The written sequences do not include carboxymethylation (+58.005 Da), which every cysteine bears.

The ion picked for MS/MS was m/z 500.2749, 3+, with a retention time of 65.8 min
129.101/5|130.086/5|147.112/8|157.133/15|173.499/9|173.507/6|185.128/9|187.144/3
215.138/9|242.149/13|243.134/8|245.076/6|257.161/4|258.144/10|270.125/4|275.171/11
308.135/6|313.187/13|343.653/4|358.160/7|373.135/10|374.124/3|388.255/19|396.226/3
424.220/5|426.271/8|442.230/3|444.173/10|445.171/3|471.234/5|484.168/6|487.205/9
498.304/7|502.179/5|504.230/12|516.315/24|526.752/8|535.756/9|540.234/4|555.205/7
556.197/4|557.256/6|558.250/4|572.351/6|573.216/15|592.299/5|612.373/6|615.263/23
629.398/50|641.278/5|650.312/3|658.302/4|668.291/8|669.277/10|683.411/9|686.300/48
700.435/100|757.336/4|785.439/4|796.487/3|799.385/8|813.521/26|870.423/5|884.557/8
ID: IEDEQALAIQLQK (50%); or IEDEQALALQLQK (50%)
Leucine and isoleucine cannot be told apart here.
Measured neutral mass: 1497.803 Da
Identified fragments (first sequence):
m/z 129.101: y1-H2O
m/z 130.086: y1-NH3
m/z 147.112: y1
m/z 157.133: internal AL-CO
m/z 185.128: internal AL
m/z 215.138: a2
m/z 242.149: internal IQ
m/z 243.134: b2
m/z 245.076: internal ED
m/z 257.161: y2-H2O
m/z 258.144: y2-NH3
m/z 275.171: y2
m/z 313.187: internal QAL
m/z 358.160: b3
m/z 373.135: internal DEQ
m/z 388.255: y3
m/z 426.271: internal LAIQ
m/z 442.230: internal EQAL
m/z 444.173: internal DEQA
m/z 487.205: b4
m/z 498.304: y9-NH3^2
m/z 502.179: internal EDEQ
m/z 516.315: y4
m/z 612.373: y5-NH3
m/z 615.263: b5
m/z 629.398: y5
m/z 658.302: a6
m/z 668.291: b6-H2O
m/z 669.277: b6-NH3
m/z 683.411: y6-NH3
m/z 686.300: b6
m/z 700.435: y6
m/z 796.487: y7-NH3
m/z 799.385: b7
m/z 813.521: y7
m/z 870.423: b8
m/z 884.557: y8

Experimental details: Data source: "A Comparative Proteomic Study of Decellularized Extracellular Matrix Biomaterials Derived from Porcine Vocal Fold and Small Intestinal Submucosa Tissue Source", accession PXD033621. In terms of species, the sample is from Sus scrofa. Sample conditions: material: vocal fold; treatment: native (not decellularized). The proteins underwent trypsin digestion. Instrument for these spectra: Orbitrap Fusion.